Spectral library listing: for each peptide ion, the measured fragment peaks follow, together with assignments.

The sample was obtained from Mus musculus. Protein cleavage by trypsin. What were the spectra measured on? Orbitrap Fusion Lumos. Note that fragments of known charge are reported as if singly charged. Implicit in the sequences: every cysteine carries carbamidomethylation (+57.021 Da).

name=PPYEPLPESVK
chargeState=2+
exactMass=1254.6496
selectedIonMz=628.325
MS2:
171.113 : 2
199.108 : 2
261.124 : 1
269.161 : 1
309.156 : 2
327.167 : 2
333.214 : 2 = y3
390.167 : 2 = internal-PYE
487.220 : 3 = b4
559.310 : 3 = y5
686.295 : 2
697.356 : 4 = b6
769.447 : 8 = y7
815.337 : 4
898.490 : 2 = y8
923.452 : 3 = b8
928.420 : 5
992.474 : 2 = b9-H2O
1010.484 : 3 = b9
1038.470 : 2
1039.454 : 3
1056.479 : 4
1061.553 : 4 = y9
1081.558 : 1 = a10
1091.543 : 1 = b10-H2O
1109.551 : 3 = b10
1123.487 : 2
1157.526 : 2
1158.586 : 6
1158.606 : 10 = y10
1237.626 : 2
1255.658 : 100 = parent
1641.807 : 1
$$$$
Estimated probability: 0.90

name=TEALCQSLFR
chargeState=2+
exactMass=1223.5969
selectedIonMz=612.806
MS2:
120.080 : 2 = imm F
127.086 : 7
129.101 : 3
136.075 : 3
139.086 : 4
147.112 : 4
155.080 : 8
157.096 : 16
157.132 : 3
167.081 : 4
175.118 : 3 = y1
178.052 : 5
178.293 : 3
185.091 : 15
185.127 : 2
203.102 : 19 = a2
224.102 : 12
231.097 : 27 = b2
239.094 : 2
242.112 : 6
248.103 : 2
248.159 : 10
266.113 : 2
266.187 : 2
284.124 : 2 = b3-H2O
300.060 : 3
302.134 : 20 = b3
322.188 : 3 = y2
323.205 : 2
339.165 : 5
345.156 : 2 = internal-ALC
355.069 : 6
356.069 : 7
357.067 : 16
361.245 : 2
387.221 : 2 = a4
405.699 : 5 = y6 2+
415.219 : 2 = b4
435.271 : 2 = y3
474.331 : 3
522.304 : 7 = y4
526.289 : 2
535.284 : 3
603.370 : 3
639.374 : 2
650.361 : 13 = y5
676.288 : 4
690.401 : 19
736.434 : 2
789.472 : 7
790.488 : 2
810.392 : 45 = y6
822.382 : 4
864.445 : 2
886.523 : 74
890.422 : 2
918.419 : 6
919.431 : 23
923.477 : 24 = y7
983.576 : 100
994.283 : 2
994.512 : 51 = y8
1040.596 : 51
1206.660 : 13
$$$$
Estimated probability: 0.99